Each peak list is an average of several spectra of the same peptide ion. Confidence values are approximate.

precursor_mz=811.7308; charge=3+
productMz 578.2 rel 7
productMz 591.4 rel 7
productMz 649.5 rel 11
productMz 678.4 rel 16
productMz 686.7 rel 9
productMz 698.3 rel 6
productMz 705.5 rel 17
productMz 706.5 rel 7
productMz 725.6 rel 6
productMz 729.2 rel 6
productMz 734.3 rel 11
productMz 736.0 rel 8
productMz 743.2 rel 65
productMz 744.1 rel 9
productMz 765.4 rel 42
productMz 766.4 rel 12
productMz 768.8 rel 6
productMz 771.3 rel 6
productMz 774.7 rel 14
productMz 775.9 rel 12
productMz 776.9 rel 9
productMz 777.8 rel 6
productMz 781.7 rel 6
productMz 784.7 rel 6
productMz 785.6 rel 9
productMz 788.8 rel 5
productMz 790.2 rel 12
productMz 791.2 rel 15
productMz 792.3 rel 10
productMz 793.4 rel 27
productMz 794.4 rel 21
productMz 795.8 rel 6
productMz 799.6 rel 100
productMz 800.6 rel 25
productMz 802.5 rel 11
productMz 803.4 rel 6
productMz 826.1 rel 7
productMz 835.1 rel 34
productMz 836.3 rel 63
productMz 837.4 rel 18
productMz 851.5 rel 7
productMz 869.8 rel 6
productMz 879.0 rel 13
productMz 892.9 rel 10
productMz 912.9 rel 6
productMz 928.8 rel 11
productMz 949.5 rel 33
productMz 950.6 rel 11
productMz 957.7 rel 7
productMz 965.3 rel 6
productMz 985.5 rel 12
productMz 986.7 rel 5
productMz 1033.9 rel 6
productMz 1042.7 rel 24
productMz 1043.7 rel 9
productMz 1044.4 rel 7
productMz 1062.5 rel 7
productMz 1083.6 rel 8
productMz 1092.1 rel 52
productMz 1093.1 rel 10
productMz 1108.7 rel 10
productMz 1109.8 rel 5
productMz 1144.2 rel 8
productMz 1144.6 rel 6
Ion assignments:
799.6,b14^2
743.2,b13^2
836.3,y8
1092.1,y20^2
765.4,y7
835.1,b15^2
949.5,y9
1042.7,y19^2
837.4,y8 13C
678.4,y6
766.4,y7 13C
950.6,y9 13C
928.8,y17^2
649.5,b6
892.9,y16^2
1108.7,b20^2
686.7,b12^2
1144.2,b21^2
591.4,y5
851.5,b8
1062.5,y10
Possible peptides:
1. LHVDLASDDKYNLIASSEDEAK 99%
Mods: none
Formula: C104H165N27O40
Calculated mass: 2432.1707 Da
Intensity explained: 58%
Protein match: Uncharacterized membrane protein C16E9.09c (SPBC16E9.09c, O14324)
Residues the ladder does not order: L1-H2, D4-L5, S7-D8, D9-N12, E18-E20

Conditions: Organism of origin: Schizosaccharomyces pombe. Fragmentation: CID. Fragments were measured at unit resolution, so match them within 0.5 m/z.